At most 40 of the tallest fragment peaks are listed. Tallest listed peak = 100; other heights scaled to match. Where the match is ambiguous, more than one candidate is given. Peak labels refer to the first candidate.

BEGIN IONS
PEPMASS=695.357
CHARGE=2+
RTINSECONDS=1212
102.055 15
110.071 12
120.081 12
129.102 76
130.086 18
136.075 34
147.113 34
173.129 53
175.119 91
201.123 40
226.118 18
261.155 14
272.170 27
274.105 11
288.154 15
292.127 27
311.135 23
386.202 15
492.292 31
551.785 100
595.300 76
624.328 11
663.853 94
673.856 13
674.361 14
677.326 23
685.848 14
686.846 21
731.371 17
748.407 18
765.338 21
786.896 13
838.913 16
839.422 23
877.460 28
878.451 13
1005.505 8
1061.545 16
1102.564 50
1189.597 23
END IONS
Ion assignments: y1 +R 175.119, y2 +P 272.170, y6 748.407, y7 +E 877.460, y8 +Q 1005.505, y9 +P 1102.564, y9(2+) 551.785, y10 +S 1189.597, y10(2+) 595.300, b2 +SI 201.123, b3 +S 288.154, a2 173.129, parent-NH3(2+) 686.846, int(PQ) 226.118, int(YQ) 292.127, imm E 102.055, imm Y 136.075
Putative peptide: SISPQEYQGKPR
Confidence: very strong, 99%
Runners-up: none
Mods: none
Cleavages seen: 7 of 11
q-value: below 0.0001
Measured neutral mass: 1388.699 Da
Stretches of unproven order: S1-I2, Y7-K10

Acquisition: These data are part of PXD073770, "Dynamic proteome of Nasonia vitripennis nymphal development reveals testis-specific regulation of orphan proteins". The biological material was derived from Nasonia vitripennis. Proteolysis was carried out with trypsin. Run on Q Exactive HF.